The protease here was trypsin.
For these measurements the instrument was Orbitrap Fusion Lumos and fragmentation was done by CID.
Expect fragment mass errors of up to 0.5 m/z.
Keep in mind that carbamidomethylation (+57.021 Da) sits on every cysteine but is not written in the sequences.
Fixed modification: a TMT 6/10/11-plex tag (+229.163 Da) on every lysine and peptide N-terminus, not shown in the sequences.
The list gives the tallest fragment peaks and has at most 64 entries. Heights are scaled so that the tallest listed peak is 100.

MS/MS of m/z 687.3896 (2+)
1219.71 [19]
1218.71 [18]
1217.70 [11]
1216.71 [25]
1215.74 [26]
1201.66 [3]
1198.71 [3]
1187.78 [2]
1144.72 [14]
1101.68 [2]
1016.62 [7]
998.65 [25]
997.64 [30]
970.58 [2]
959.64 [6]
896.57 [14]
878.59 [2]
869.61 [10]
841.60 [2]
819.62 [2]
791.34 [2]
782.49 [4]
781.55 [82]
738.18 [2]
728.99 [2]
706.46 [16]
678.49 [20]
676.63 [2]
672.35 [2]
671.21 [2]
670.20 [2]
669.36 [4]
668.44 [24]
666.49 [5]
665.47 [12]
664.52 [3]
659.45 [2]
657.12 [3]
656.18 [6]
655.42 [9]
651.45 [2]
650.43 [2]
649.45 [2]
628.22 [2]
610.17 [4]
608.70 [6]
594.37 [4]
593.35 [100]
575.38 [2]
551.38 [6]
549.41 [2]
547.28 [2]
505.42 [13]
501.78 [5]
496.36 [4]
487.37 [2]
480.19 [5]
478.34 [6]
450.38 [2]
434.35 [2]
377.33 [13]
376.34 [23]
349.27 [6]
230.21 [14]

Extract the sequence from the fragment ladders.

The 2+ precursor ion, m/z 687.3896, has neutral mass 1372.765 Da.

We read the y series from the C-terminus, starting from water plus a proton (19.018):
y1 376.34: +357.32 = K(+229.16)
y2 505.42: +129.08 = E
y3 668.44: +163.02 = Y
y4 781.55: +113.11 = L/I
y5 896.57: +115.02 = D
y6 997.64: +101.07 = T
From the end of the y ladder to the whole peptide (MH+): 376.13 = F with the terminal +229.16

b ladder, read from the N-terminal end, beginning with a proton (1.007):
b1 377.33: +376.32 = F with the terminal +229.16
b2 478.34: +101.01 = T
b3 593.35: +115.01 = D
b4 706.46: +113.11 = L/I
b5 869.61: +163.15 = Y
MH+ minus water minus the last b ion: 486.15 = a gap that may be E + K(+229.16) (this step gives no order)

The match is the peptide FTDIYEK. Its calculated mass is 1372.764 Da. The ladders do not distinguish L from I.

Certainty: high
Fragment annotation:
376.34,y1+
505.42,y2+
668.44,y3+
781.55,y4+
896.57,y5+
997.64,y6+
377.33,b1+
478.34,b2+
593.35,b3+
706.46,b4+
869.61,b5+
650.43,y3-H2O+
878.59,y5-H2O+
575.38,b3-H2O+
349.27,a1+
450.38,a2+
970.58,a6+
594.37,b3+ 13C
669.36,y3+ 13C
782.49,y4+ 13C